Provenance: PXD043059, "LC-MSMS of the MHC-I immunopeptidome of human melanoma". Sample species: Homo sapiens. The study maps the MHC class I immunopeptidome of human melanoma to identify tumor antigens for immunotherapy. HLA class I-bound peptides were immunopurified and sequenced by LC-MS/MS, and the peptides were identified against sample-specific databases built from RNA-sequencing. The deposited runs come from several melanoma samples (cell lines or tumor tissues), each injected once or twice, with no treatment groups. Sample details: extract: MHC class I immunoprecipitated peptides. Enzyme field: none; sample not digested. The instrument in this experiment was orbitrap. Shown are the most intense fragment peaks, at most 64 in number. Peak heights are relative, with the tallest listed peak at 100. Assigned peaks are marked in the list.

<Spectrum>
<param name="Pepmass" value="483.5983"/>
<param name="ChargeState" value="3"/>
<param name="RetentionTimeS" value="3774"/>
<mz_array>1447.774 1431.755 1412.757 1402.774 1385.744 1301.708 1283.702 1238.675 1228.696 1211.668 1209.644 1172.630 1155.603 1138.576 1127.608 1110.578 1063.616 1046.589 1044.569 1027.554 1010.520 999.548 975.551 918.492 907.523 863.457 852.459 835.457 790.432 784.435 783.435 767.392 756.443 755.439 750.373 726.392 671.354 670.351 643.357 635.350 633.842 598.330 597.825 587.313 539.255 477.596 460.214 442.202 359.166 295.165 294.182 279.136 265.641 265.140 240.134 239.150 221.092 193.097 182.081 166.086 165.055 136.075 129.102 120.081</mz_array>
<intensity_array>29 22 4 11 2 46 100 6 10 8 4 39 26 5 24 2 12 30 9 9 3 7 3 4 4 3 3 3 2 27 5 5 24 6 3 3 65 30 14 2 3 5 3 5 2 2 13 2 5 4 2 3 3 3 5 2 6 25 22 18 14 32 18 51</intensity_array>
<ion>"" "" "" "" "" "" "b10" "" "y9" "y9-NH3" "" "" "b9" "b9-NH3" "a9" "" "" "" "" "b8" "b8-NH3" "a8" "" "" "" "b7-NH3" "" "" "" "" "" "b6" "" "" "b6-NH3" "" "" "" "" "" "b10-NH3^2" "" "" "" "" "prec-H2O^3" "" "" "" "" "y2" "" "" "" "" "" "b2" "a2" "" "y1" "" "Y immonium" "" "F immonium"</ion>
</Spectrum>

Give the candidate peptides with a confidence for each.
GYAYRRIFQKF
Assignment confidence: 0.99

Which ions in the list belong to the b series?
b2, b6, b8, b9 and b10.

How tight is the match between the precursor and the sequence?
A theoretical m/z of 483.5981 puts the error at +0.4 ppm.

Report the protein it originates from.
Unconventional myosin-Ie (MYO1E, Q12965), residues 622 to 632.